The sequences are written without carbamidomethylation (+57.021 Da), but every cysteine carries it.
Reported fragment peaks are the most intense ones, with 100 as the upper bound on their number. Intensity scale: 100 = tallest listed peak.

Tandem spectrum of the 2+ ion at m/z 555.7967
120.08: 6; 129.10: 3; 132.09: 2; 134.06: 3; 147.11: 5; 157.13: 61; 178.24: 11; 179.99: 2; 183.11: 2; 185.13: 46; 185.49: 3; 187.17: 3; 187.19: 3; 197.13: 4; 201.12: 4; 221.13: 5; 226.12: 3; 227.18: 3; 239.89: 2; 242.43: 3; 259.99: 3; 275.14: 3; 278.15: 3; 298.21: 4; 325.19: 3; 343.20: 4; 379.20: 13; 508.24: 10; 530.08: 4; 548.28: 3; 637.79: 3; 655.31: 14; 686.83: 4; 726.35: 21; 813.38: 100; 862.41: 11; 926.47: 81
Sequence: ALLSAFETMK
Confidence: 0.99
Modifications: none
Formula: C50H83N11O15S
Calculated monoisotopic mass: 1109.5791 Da
Bonds covered: 8 of 9
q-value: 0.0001
Protein match: Centaurin-gamma-1A isoform X1 (LOC113500520, A0A7E5W9I9)
Protein's organism: Trichoplusia ni
What each peak is: {"120.08": "imm. F", "129.10": "y1-H2O", "147.11": "y1", "157.13": "a2", "183.11": "int. LS-H2O", "185.13": "b2", "201.12": "int. LS", "227.18": "int. LL", "278.15": "y2", "298.21": "b3", "379.20": "y3", "508.24": "y4", "655.31": "y5", "726.35": "y6", "813.38": "y7", "926.47": "y8"}

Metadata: The study's record names Spodoptera frugiperda and Trichoplusia ni. Sample details: strain: High Five; material: cells; extract: tryptic peptides, high pH reversed-phase prefractionated; method: MaxQuant Andromeda peak list, HCD FTMS. The digest was prepared with trypsin. Processing: isotope clusters collapsed and converted to charge 1; other peaks left as measured.